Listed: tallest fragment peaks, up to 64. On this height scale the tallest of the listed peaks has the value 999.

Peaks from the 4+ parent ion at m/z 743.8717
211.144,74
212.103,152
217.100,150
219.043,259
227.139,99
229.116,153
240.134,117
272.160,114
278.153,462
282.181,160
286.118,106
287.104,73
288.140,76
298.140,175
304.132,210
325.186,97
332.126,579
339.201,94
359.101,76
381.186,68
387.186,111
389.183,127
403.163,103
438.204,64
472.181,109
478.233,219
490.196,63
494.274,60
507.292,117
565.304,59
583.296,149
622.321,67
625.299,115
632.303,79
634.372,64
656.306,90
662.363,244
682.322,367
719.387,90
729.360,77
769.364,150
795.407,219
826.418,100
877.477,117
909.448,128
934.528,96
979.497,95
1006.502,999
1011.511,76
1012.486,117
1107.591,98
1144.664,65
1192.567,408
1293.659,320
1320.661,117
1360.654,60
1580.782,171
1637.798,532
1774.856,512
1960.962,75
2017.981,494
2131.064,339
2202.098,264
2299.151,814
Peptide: TGIDCLAPALGSVHGPYKGEPNLGFAEMK
Estimated probability: 99%
Not ruled out: none
Modifications: none
Chemical formula: C132H206N34O40S2
Precursor mass error: +0.2 ppm
Share of listed intensity explained: 74%
Bonds covered: 20 of 28
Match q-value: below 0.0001
Taxon: Priestia megaterium
Observed mass: 2971.458 Da
Order taken from the database: T1-I3, L6-A7, S12-V13, P16-Y17, G19-E20, A26-E27, M28-K29
Matched peaks: 212.103 (int(PN)); 217.100 (int(CL)); 219.043 (int(DC)); 229.116 (int(ID)); 240.134 (int(APA)); 272.160 (b3); 278.153 (y2); 282.181 (int(LAP)); 288.140 (int(CLA)); 325.186 (int(PNL)); 332.126 (int(IDC)); 339.201 (int(PALG)); 381.186 (int(GSVH)); 387.186 (b4); 389.183 (y3-18); 403.163 (int(DCLA)); 472.181 (b5-18); 478.233 (y4); 490.196 (b5); 625.299 (y5); 656.306 (b7-18); 682.322 (y6); 795.407 (y7); 909.448 (y8); 1006.502 (y9); 1192.567 (y11); 1320.661 (y12); 1580.782 (y14); 1637.798 (y15); 1774.856 (y16); 1960.962 (y18); 2017.981 (y19); 2131.064 (y20); 2202.098 (y21); 2299.151 (y22)

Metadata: Organism: Priestia megaterium NBRC 15308 = ATCC 14581. Sample details: strain: NBRC 15308 (ATCC 14581). The digestion used trypsin. Instrument | Q Exactive.